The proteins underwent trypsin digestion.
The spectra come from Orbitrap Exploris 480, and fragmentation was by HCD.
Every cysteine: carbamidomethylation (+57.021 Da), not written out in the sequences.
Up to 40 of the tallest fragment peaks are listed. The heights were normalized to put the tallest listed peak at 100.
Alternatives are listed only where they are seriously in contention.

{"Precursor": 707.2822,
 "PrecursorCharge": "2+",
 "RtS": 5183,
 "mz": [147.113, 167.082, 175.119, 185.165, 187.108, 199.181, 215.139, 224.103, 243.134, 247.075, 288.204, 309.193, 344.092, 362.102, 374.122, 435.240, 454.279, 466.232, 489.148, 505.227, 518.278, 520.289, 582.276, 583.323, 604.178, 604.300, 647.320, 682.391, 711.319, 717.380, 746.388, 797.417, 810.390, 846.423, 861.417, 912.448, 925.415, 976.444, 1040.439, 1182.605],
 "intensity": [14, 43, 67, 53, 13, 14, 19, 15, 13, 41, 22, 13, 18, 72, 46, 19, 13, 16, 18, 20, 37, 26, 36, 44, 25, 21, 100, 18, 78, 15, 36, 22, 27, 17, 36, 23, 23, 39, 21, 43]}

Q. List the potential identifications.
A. (-17.03)-QMMDDVEM(+15.99)M(+15.99)IR (high)

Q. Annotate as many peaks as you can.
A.
m/z 175.12: y1
m/z 288.20: y2
m/z 435.24: y3
m/z 582.28: y4
m/z 711.32: y5
m/z 810.39: y6
m/z 925.42: y7
m/z 1040.44: y8
m/z 374.12: b3
m/z 489.15: b4
m/z 604.18: b5
m/z 518.28: y4-CH4SO
m/z 647.32: y5-CH4SO
m/z 746.39: y6-CH4SO
m/z 861.42: y7-CH4SO
m/z 976.44: y8-CH4SO
m/z 362.10: internal MDD

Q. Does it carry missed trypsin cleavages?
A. None were missed.